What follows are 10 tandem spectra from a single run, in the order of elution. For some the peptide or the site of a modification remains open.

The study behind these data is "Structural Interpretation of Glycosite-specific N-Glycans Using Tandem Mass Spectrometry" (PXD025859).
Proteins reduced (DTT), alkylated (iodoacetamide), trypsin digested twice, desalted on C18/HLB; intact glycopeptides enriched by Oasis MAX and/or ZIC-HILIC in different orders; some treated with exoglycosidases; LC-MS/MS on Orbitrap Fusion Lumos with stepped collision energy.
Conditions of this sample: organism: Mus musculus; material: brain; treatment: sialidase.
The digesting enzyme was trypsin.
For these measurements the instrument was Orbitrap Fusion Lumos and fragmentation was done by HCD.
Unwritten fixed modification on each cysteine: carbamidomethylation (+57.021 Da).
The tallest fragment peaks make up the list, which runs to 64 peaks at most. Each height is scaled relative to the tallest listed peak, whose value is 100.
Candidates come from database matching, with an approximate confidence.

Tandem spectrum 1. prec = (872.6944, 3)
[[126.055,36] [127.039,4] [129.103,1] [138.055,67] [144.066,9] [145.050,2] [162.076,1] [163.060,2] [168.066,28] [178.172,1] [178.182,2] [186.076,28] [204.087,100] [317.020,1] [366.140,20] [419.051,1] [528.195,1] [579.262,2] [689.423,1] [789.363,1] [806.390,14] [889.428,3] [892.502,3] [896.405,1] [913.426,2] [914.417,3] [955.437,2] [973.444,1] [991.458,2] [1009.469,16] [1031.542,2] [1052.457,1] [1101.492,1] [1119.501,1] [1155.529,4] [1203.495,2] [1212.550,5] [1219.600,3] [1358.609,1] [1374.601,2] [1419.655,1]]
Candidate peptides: not identified

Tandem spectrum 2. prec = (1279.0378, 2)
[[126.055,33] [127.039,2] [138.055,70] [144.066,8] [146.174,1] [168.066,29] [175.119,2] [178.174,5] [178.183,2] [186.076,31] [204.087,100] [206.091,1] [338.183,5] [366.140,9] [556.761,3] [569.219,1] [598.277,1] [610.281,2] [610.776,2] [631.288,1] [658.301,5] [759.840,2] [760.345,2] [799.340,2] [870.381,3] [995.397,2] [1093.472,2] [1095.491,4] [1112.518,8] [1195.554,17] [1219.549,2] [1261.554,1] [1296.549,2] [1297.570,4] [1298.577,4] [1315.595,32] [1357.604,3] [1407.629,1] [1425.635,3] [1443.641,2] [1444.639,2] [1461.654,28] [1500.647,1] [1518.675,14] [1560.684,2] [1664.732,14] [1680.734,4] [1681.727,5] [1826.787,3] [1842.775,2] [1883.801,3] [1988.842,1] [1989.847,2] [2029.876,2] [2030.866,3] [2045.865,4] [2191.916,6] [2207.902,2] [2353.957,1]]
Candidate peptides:
1) KNASNMEYR plus an N-glycan near 1445 Da; its composition is open (probable, 90%)
Interpreted peaks: HexNAc fragment (138.055), HexNAc fragment (144.066), HexNAc-2H2O (168.066), y(1) (175.119), HexNAc-H2O (186.076), HexNAc (204.087), y(2) (338.183), HexHexNAc (366.140), Y0^2 (556.761), Y1^2 (658.301), Y2^2 (759.840), Y2^2+i (760.345), y(6) (799.340), y(7) (870.381), Y0 (1112.518), Y1 (1315.595), Y1+Fuc (1461.654), Y2 (1518.675), Y2+Fuc (1664.732), Y3 (1680.734), Y3+i (1681.727), Y4 (1842.775)

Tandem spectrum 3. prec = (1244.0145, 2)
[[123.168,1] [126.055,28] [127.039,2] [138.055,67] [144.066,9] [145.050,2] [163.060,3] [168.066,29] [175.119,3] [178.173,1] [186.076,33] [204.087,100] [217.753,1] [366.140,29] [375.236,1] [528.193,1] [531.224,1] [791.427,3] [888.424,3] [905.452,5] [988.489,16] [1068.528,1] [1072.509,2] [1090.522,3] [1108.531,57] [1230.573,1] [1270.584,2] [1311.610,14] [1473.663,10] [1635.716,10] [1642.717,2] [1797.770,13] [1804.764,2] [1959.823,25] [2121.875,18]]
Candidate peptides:
1) AMDN[Glycan:HexNAc3Hex6]VTVR (probable, 90%)
PTMs: an N-glycan of composition HexNAc3Hex6 on N4
Formula: C96H163N15O58S
Share of listed intensity explained: 77%
Interpreted peaks: HexNAc fragment (138.055), HexNAc fragment (144.066), HexNAc-2H2O (168.066), y(1) (175.119), HexNAc-H2O (186.076), HexNAc (204.087), HexHexNAc (366.140), y(3) (375.236), Hex2HexNAc (528.193), b(5) (531.224), Y0 (905.452), Y1 (1108.531), Y2 (1311.610), Y3 (1473.663), Y4 (1635.716), Y5 (1797.770)

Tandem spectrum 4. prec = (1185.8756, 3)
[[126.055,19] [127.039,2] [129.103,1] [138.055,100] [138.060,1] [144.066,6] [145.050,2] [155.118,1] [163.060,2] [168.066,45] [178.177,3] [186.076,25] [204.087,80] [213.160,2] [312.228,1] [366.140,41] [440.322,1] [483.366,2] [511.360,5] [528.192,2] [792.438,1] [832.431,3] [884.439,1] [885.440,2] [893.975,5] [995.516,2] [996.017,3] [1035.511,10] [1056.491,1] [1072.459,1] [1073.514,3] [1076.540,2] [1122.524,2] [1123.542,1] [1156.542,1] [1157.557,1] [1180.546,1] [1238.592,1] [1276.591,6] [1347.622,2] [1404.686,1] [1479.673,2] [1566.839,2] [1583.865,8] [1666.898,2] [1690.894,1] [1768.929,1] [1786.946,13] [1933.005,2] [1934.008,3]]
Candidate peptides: no peptide assigned

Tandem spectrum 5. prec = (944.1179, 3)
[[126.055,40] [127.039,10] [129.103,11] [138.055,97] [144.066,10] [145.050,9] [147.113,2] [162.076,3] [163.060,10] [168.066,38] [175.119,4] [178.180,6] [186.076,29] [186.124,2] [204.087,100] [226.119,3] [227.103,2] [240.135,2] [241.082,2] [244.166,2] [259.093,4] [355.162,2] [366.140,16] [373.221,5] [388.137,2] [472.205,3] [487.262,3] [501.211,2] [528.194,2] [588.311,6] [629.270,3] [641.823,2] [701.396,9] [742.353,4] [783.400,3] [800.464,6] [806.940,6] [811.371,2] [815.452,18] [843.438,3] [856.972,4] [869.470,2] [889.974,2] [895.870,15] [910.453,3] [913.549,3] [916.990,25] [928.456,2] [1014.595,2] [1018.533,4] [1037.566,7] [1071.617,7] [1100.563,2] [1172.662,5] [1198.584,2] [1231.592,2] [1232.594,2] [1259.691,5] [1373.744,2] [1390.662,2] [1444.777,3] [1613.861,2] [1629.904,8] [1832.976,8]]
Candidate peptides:
1) GKANSTGTLVITNPTR, glycosylated (about 1200 Da of glycan, composition uncertain) (probable, 90%)
Interpreted peaks: HexNAc fragment (138.055), HexNAc fragment (144.066), HexNAc-2H2O (168.066), y(1) (175.119), HexNAc-H2O (186.076), b(2) (186.124), HexNAc (204.087), b(3)-NH3 (240.135), HexHexNAc (366.140), y(3) (373.221), y(4) (487.262), Hex2HexNAc (528.194), y(5) (588.311), y(6) (701.396), y(7) (800.464), Y0^2 (815.452), y(8) (913.549), Y1^2 (916.990), y(9) (1014.595), Y2^2 (1018.533), y(10) (1071.617), y(11) (1172.662), y(12) (1259.691), y(13) (1373.744), y(14) (1444.777), Y0 (1629.904), Y1 (1832.976)

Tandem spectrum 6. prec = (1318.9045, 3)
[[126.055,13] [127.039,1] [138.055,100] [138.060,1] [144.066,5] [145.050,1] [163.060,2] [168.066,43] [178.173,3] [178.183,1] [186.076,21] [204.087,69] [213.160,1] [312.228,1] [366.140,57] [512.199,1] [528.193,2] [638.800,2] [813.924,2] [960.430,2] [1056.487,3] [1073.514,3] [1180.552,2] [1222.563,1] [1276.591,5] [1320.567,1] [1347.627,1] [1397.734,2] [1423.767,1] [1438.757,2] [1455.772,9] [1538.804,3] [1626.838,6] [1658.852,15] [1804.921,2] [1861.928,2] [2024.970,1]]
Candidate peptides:
1) VLVAPPSEEAN[Glycan:HexNAc6Hex7Fuc1]TTK (probable, 90%)
PTMs: an N-glycan of composition HexNAc6Hex7Fuc1 on N11
Formula: C159H264N22O92
Share of listed intensity explained: 86%
From protein: Excitatory amino acid transporter 2 (Slc1a2, P43006)
Taxon: Mus musculus
Interpreted peaks: HexNAc fragment (138.055), HexNAc fragment (144.066), HexNAc-2H2O (168.066), HexNAc-H2O (186.076), HexNAc (204.087), b(2) (213.160), b(3) (312.228), HexHexNAc (366.140), HexHexNAcFuc (512.199), Hex2HexNAc (528.193), y(10)-NH3 (1056.487), y(10) (1073.514), Y0 (1455.772), Y1 (1658.852), Y1+Fuc (1804.921), Y2 (1861.928)

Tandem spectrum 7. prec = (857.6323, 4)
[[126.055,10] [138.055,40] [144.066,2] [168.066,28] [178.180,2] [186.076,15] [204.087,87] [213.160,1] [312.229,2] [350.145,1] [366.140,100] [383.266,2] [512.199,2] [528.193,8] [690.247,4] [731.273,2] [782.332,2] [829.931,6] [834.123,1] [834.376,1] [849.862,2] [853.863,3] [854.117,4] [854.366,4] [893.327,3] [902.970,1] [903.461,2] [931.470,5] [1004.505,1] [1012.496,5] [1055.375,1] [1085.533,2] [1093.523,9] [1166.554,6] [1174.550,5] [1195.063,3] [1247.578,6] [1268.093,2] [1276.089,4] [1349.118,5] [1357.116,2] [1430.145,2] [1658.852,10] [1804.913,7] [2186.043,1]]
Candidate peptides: no peptide assigned

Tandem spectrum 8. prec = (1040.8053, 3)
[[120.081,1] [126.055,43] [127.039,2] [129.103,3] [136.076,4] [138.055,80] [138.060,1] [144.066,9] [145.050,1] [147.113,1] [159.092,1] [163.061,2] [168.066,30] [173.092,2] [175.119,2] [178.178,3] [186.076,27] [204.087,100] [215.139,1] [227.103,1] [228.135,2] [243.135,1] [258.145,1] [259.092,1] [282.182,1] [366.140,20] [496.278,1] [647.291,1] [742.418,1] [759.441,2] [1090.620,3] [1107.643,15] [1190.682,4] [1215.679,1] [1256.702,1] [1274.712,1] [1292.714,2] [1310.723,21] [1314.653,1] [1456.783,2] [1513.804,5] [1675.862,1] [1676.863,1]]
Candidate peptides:
1) VLTLAN[Glycan:HexNAc6Hex4Fuc1]FTTK (probable, 90%)
PTMs: an N-glycan of composition HexNAc6Hex4Fuc1 on N6
Formula: C129H214N18O69
Share of listed intensity explained: 80%
From protein: Thy-1 membrane glycoprotein (Thy1, P01831)
Taxon: Mus musculus
Interpreted peaks: immonium F (120.081), y(1)-H2O (129.103), HexNAc fragment (138.055), HexNAc fragment (144.066), y(1) (147.113), HexNAc-2H2O (168.066), HexNAc-H2O (186.076), HexNAc (204.087), int. LT (215.139), HexHexNAc (366.140), y(4) (496.278), b(7)-NH3 (742.418), b(7) (759.441), Y0 (1107.643), Y1 (1310.723), Y1+Fuc (1456.783), Y2 (1513.804), Y3 (1675.862), Y3+i (1676.863)

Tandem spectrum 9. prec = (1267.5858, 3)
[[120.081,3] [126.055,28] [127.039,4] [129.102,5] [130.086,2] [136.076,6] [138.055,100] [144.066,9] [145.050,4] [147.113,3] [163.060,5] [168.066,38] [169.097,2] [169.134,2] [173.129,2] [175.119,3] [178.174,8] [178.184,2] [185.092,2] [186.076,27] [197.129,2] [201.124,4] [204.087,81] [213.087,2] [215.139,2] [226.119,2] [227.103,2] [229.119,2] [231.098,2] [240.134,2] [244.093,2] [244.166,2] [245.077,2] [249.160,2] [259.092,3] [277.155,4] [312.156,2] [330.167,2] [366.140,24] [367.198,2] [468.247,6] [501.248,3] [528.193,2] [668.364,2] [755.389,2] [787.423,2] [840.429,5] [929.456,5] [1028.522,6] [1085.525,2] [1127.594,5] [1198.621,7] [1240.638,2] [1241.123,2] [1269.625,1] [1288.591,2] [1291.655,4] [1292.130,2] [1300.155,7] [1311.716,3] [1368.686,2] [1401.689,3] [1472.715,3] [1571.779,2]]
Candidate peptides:
1) YIITWDHVVALSNESTVTGYK carrying about 1404 Da of N-glycan of unsettled composition, taking the precursor as the M+1 isotope peak (probable, 90%)
Interpreted peaks: y(1)-H2O (129.102), y(1)-NH3 (130.086), immonium Y (136.076), HexNAc fragment (138.055), HexNAc fragment (144.066), y(1) (147.113), HexNAc-2H2O (168.066), int. LS-CO (173.129), HexNAc-H2O (186.076), int. IT-H2O (197.129), int. LS (201.124), HexNAc (204.087), int. IT (215.139), int. NE (244.093), a(2) (249.160), b(2) (277.155), HexHexNAc (366.140), y(3) (367.198), y(4) (468.247), Hex2HexNAc (528.193), y(6) (668.364), y(7) (755.389), b(7) (929.456), b(8) (1028.522), y(10) (1085.525), b(9) (1127.594), b(10) (1198.621), y(12) (1269.625), Y1^2 (1300.155), b(11) (1311.716), y(13) (1368.686), Y2^2 (1401.689)

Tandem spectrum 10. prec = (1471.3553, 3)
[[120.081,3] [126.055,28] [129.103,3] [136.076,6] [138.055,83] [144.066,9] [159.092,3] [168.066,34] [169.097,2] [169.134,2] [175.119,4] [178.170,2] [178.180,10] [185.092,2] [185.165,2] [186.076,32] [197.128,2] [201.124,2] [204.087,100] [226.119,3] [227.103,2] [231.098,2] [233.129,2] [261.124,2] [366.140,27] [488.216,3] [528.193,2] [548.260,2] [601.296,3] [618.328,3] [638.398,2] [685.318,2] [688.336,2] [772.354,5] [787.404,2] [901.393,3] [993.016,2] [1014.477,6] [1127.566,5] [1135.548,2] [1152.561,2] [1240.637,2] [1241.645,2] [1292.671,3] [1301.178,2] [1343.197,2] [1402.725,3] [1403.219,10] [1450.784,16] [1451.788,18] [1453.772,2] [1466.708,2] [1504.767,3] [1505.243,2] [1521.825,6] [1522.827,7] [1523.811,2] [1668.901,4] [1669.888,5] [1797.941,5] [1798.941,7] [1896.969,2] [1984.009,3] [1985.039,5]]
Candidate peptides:
1) ATAFNLSVEFAPIILLESHCAAAR with an N-glycan of about 1810 Da, composition not settled, taking the precursor as the M+1 isotope peak (probable, 90%)
Interpreted peaks: immonium F (120.081), HexNAc fragment (138.055), HexNAc fragment (144.066), HexNAc-2H2O (168.066), int. AP (169.097), y(1) (175.119), HexNAc-H2O (186.076), int. LS (201.124), HexNAc (204.087), b(3)-H2O (226.119), HexHexNAc (366.140), b(5)-NH3 (488.216), Hex2HexNAc (528.193), y(5) (548.260), b(6)-NH3 (601.296), b(6) (618.328), y(6) (685.318), b(7)-NH3 (688.336), y(7) (772.354), b(8)-NH3 (787.404), y(8) (901.393), y(9) (1014.477), y(10) (1127.566), y(11) (1240.637), y(11)+i (1241.645), Y0^2 (1301.178), Y1^2 (1402.725), y(13) (1450.784), y(13)+i (1451.788), y(14) (1521.825), y(14)+i (1522.827), y(15) (1668.901), y(16) (1797.941), y(16)+i (1798.941), y(17) (1896.969), y(18) (1984.009)